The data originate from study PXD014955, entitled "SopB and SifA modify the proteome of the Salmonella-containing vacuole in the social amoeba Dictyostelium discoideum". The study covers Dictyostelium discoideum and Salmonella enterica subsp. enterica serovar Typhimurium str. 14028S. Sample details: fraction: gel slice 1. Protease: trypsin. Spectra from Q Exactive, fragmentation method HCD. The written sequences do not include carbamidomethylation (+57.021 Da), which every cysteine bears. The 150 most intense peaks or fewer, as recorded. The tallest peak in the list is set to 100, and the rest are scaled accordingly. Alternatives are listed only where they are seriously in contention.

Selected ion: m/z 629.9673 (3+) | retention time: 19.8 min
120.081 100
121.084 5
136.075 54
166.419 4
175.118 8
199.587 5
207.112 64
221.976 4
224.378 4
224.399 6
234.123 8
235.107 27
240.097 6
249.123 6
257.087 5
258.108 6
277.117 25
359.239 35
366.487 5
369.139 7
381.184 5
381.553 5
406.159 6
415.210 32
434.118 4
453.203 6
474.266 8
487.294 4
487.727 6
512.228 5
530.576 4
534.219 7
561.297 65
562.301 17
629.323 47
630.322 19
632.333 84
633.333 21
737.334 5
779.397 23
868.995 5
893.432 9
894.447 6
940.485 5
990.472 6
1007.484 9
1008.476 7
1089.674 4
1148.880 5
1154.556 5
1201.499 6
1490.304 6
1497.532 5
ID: AYFEEQINNFASDALR
Probability correct: 99%
Modifications: none
Precursor error: +0.1 ppm
Intensity explained: 69%
Residues the ladder does not order: A1-Y2, F3-I7, A14-L15
Marked peaks: immonium F = 120.081; y6 = 632.333; y5 = 561.297; a2 = 207.112; immonium Y = 136.075; y3 = 359.239; b2 = 235.107; internal FE = 277.117; y7 = 779.397; y6 isotope = 633.333; y5 isotope = 562.301; y9 = 1007.484; y4 = 474.266; y1 = 175.118; internal FEEQ = 534.219; internal EQ-H2O = 240.097; internal EQ = 258.108; internal FE-CO = 249.123; internal FEE = 406.159; immonium F isotope = 121.084